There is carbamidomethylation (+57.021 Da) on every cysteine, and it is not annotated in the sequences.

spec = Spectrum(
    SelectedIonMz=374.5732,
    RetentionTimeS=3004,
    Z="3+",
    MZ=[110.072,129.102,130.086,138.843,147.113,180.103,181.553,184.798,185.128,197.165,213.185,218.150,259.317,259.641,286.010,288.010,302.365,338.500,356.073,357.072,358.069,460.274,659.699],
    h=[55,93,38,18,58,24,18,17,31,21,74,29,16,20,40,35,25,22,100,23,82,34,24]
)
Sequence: KIALVHLEAK
Assignment confidence: 90%
Formula: C52H92N14O13 | Bond coverage: 3 of 9 | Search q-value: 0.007 | Protein match: Mitochondrial import inner membrane translocase subunit TIM21 (TIM21, P53220) | Location: 181-190 | Neutral mass: 1120.698 Da
What each peak is:
Imm-H: 110.072
y1-H2O: 129.102
y1-NH3: 130.086
y1: 147.113
y2: 218.150
y4: 460.274

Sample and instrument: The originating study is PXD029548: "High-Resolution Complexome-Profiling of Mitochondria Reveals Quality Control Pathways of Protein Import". This sample is of Saccharomyces cerevisiae origin. Complexome profiling of yeast mitochondria: digitonin-solubilised mitochondrial protein assemblies were separated by blue native gel electrophoresis, the gel lane was cryo-sliced into 0.3 mm slices and each slice was analysed by quantitative LC-MS to build abundance-mass profiles for the mitochondrial proteome. The profiles were used to find assemblies and quality-control factors at the protein import gate. Sample details: material: isolated mitochondria; extract: digitonin-solubilised protein complexes, blue native gel slice; fraction: gel slice 113. Digestion protease: trypsin. Note that the instrument was Orbitrap Exploris 480.